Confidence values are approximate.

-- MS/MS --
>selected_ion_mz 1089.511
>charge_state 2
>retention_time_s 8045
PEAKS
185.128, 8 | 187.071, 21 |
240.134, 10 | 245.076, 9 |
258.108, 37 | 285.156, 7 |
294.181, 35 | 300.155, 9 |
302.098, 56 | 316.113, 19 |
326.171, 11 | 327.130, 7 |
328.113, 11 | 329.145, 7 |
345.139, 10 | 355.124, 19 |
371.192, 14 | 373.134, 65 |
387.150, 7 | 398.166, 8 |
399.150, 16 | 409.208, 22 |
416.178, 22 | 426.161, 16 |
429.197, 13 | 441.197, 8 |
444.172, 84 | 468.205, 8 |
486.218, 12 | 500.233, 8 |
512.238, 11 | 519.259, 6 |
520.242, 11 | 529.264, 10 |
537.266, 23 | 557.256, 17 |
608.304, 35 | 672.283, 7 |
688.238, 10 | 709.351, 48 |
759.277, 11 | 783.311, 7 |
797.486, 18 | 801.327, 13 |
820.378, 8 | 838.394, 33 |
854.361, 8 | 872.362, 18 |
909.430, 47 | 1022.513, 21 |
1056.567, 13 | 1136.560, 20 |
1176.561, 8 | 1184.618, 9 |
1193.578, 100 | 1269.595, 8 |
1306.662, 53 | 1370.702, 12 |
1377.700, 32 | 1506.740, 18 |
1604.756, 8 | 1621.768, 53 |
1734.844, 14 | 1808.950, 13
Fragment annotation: {"y2": 294.181, "y3": 409.208, "y4": 537.266, "y5": 608.304, "y6": 709.351, "y7": 838.394, "y8": 909.430, "y9": 1022.513, "y10": 1136.560, "y11": 1193.578, "y12": 1306.662, "y13": 1377.700, "y14": 1506.740, "y15": 1621.768, "y16": 1734.844, "b2": 187.071, "b3": 302.098, "b4": 373.134, "b5": 444.172, "b6": 557.256, "b7": 672.283, "b8": 801.327, "b9": 872.362, "b13": 1269.595, "y4-H2O": 519.259, "y4-NH3": 520.242, "y7-H2O": 820.378, "y11-NH3": 1176.561, "y15-NH3": 1604.756, "b4-H2O": 355.124, "b5-H2O": 426.161, "b8-H2O": 783.311, "a4": 345.139, "a5": 416.178, "a6": 529.264, "internal-AI": 185.128, "internal-DE": 245.076, "internal-DAA": 258.108, "internal-LGN": 285.156, "internal-AID": 300.155, "internal-DEA": 316.113, "internal-DAAI": 371.192, "internal-AIDE": 429.197}
Proposed sequence: ADDAAIDEALGNLAETAQDFK
How sure: 99%
Lower-ranked matches: none found
Molecular formula: C92H144N24O37
Bond coverage: 18 of 20
Source protein: Trigger factor (tig, Q5LR43)
Position in protein: 134-154
Protein's organism: Ruegeria pomeroyi
Residues the ladder does not order: A1-D2, F20-K21
Probably co-isolated: VTGLPLDLWQGSDPVLLAER (2+), giving y7 797.486, y10 1056.567, y11 1184.618, y12 1370.702, y16 1808.950

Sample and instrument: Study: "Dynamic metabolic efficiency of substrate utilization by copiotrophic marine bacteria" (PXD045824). The study covers Alteromonas macleodii and Ruegeria pomeroyi DSS-3. Conditions of this sample: strain: DSS-3; material: cells; medium: acetate. Proteins were subjected to digestion with trypsin. Source instrument: Orbitrap Fusion.